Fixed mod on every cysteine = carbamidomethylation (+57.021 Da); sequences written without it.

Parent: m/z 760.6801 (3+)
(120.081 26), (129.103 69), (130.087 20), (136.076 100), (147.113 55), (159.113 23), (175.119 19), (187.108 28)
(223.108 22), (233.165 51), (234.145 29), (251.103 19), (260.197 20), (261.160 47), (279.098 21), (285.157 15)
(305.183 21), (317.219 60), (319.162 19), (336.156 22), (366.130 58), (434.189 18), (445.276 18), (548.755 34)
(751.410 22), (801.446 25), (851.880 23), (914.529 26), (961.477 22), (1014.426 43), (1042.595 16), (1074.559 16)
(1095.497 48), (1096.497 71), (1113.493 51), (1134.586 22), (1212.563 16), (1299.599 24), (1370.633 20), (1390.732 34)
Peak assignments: 147.113 -> y1, 319.162 -> y3, 434.189 -> y4, 1014.426 -> y9, 1113.493 -> y10, 1212.563 -> y11, 1299.599 -> y12, 1370.633 -> y13, 851.880 -> y17²⁺, 187.108 -> b2, 129.103 -> y1-H2O, 130.087 -> y1-NH3, 159.113 -> a2, 366.130 -> SYD internal, 136.076 -> Y immonium
Proposed sequence: VSYDLGSGMASVVSNQNHN(+0.98)DGK
P(correct): 80%
Other candidates: other (prob. 20%)
Precursor neutral mass: 2279.018 Da

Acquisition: The sample was obtained from Homo sapiens. Recorded for this sample: clinical group: histologically normal; time: adult; material: pancreas; extract: basic reversed-phase peptide fractionation; method: basic reversed-phase fractionation, LTQ Orbitrap Elite; fraction: 13. Proteolysis was carried out with trypsin. How were the ions fragmented? By HCD.